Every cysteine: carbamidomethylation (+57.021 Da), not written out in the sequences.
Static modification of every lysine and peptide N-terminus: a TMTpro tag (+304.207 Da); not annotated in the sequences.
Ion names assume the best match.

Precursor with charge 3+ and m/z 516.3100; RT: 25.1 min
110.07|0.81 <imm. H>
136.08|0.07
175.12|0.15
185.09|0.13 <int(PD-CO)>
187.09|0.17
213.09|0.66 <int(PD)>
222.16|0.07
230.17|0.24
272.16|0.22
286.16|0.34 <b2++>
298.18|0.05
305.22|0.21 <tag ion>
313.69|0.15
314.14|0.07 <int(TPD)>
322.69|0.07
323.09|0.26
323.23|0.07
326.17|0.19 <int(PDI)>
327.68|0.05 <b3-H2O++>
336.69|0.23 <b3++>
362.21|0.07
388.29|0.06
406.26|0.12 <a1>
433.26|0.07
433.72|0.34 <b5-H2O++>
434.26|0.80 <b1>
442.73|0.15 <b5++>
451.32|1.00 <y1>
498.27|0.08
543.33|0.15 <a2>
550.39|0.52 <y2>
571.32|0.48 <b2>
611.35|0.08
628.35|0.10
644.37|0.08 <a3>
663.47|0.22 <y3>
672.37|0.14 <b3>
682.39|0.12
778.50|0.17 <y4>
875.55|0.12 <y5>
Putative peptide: EHTPDIVK
Estimated confidence: 0.99
Calculated monoisotopic mass: 1545.9012 Da | Precursor mass error: +4.5 ppm | Intensity explained: 77% | Source protein: Rabenosyn-5 (Rbsn, Q80Y56) | Residues: 269-276 | Order not fixed by the main ion series: none

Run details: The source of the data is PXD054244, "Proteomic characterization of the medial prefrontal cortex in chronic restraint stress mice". Sample: Mus musculus. Recorded for this sample: material: medial prefrontal cortex. Protease for the digest: trypsin. Instrument used: Orbitrap Fusion Lumos.